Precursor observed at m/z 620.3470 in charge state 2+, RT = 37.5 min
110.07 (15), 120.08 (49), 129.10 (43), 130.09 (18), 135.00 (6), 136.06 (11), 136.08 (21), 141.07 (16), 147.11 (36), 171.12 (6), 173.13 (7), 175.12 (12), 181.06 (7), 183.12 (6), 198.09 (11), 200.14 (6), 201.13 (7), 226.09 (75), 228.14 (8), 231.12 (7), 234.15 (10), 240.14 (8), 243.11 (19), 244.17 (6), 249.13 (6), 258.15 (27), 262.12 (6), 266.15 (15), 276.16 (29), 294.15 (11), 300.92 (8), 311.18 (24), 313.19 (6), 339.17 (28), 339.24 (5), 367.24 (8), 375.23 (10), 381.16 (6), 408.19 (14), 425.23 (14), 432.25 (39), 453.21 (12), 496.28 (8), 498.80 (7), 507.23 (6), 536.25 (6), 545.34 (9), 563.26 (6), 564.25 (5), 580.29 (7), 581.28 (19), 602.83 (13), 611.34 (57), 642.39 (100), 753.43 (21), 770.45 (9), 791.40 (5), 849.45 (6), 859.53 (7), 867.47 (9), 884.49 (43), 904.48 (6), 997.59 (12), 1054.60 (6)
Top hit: [Carbamidomethyl]-QGLNQPLGVEK (60%)
Neutral mass: 1238.679 Da
Marked peaks: 129.10 = y1-H2O, 130.09 = y1-NH3, 147.11 = y1, 171.12 = int. GL, 200.14 = int. LN-CO, 226.09 = b2-NH3, 228.14 = int. LN, 243.11 = b2, 258.15 = y2-H2O, 276.16 = y2, 339.17 = b3-NH3, 367.24 = int. PLGV, 375.23 = y3, 432.25 = y4, 453.21 = b4-NH3, 496.28 = int. PLGVE, 545.34 = y5, 580.29 = b5-H2O, 581.28 = b5-NH3, 611.34 = parent-H2O²⁺, 642.39 = y6, 753.43 = y7-NH3, 770.45 = y7, 867.47 = y8-NH3, 884.49 = y8, 997.59 = y9, 1054.60 = y10

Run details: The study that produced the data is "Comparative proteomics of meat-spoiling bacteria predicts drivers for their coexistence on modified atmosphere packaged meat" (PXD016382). Sample conditions: material: bacterial cells; medium: meat simulation medium; time: exponential growth phase. Proteolysis: trypsin. Precursors were fragmented using HCD; instrument: Q Exactive HF-X.